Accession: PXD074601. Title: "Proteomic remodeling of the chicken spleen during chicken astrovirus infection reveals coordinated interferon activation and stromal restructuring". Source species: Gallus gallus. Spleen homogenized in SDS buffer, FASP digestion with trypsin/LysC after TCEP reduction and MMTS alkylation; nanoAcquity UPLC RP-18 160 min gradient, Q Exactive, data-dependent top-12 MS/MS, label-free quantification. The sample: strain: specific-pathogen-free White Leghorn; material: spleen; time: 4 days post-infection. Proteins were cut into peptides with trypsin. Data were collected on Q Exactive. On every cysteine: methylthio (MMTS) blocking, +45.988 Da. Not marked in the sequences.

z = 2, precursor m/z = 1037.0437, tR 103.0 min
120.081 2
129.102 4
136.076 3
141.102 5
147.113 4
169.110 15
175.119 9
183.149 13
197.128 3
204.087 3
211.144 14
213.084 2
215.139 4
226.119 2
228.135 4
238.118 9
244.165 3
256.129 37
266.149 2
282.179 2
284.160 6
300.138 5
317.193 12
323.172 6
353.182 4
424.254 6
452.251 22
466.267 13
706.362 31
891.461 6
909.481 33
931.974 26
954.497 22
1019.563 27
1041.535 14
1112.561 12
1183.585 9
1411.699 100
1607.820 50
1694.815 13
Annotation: 1411.699 is y15, 1607.820 is y17, 256.129 is PAS internal, 706.362 is y15++, 931.974 is y20++, 452.251 is PASPV internal, 954.497 is y10, 211.144 is b2, 1041.535 is y11, 183.149 is a2, 466.267 is b5, 1112.561 is y12, 317.193 is y3, 175.119 is y1, 238.118 is PAS-H2O internal, 284.160 is SPV internal, 300.138 is PMA internal, 353.182 is PASP internal, 197.128 is PV internal, 282.179 is LPA internal, 266.149 is SPV-H2O internal
Best candidate: PLPASPVPMAASPASLGPDAAR
Reliability: 0.90
Elemental formula: C91H149N25O28S
Monoisotopic mass: 2072.0725 Da
Error: +0.2 ppm
Share of listed intensity explained: 73%
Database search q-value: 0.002
Taxon: Gallus gallus
Residues the ladder does not order: P1-L2, P3-S5, P6-V7, P8-A10, P13-D19